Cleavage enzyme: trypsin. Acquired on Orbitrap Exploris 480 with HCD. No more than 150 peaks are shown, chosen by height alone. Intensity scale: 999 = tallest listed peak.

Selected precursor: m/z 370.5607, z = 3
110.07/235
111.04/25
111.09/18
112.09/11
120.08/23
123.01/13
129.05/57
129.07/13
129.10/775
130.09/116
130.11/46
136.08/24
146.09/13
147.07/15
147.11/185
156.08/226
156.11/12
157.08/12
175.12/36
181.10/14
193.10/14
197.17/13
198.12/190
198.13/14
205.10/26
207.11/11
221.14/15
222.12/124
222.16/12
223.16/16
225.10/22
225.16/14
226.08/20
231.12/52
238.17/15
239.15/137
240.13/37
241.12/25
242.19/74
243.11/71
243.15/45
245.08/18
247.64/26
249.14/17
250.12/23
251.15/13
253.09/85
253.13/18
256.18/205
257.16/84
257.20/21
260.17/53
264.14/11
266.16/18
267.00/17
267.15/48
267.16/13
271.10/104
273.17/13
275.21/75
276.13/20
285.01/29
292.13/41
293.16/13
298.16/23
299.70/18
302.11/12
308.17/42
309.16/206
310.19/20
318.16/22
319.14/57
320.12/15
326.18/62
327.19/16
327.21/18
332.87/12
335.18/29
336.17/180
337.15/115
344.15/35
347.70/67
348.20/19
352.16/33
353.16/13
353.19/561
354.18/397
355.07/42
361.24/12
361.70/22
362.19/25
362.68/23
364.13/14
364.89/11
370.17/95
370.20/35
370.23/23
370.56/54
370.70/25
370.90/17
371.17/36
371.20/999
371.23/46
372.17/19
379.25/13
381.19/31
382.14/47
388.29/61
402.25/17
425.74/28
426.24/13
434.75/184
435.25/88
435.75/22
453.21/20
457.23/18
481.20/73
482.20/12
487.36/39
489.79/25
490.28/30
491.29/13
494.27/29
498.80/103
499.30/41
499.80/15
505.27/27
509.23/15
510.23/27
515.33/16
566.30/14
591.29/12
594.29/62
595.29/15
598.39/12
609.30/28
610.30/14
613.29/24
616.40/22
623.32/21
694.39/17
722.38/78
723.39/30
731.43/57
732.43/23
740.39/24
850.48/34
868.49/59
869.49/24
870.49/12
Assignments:
- 147.11: y(1)+ +K
- 275.21: y(2)+ +K
- 388.29: y(3)+ +L
- 487.36: y(4)+ +V
- 616.40: y(5)+ +E
- 731.43: y(6)+ +D
- 868.49: y(7)+ +H
- 434.75: y(7)++
- 498.80: y(8)++ +K
- 332.87: y(8)+++
- 242.19: b(2)+ +IK
- 379.25: b(3)+ +H
- 494.27: b(4)+ +D
- 247.64: b(4)++
- 623.32: b(5)+ +E
- 722.38: b(6)+ +V
- 361.70: b(6)++
- 129.10: y(1)-H2O+
- 130.09: y(1)-NH3+
- 257.20: y(2)-H2O+
- 598.39: y(5)-H2O+
- 299.70: y(5)-H2O++
- 850.48: y(7)-H2O+
- 425.74: y(7)-H2O++
- 489.79: y(8)-H2O++
- 490.28: y(8)-NH3++
- 225.16: b(2)-NH3+
- 361.24: b(3)-H2O+
- 694.39: a(6)+
- 370.56: p+++
- 344.15: int. DEV
- 364.13: int. HDE-H2O
- 381.19: int. KHD
- 382.14: int. HDE
- 457.23: int. DEVL
- 481.20: int. HDEV
- 510.23: int. KHDE
- 110.07: imm H
- 130.11: y(1)-H2O+ isotope
- 370.90: p+++ isotope
- 435.25: y(7)++ isotope
- 435.75: y(7)++ 2nd isotope
- 482.20: int. HDEV isotope
- 499.30: y(8)++ isotope
- 499.80: y(8)++ 2nd isotope
- 723.39: b(6)+ isotope
- 732.43: y(6)+ isotope
- 869.49: y(7)+ isotope
- 870.49: y(7)+ 2nd isotope
Best hit: IKHDEVLKK - high
Formula: C50H88N14O14; Cleavages seen: 8 of 8; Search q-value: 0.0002; Stretches of unproven order: none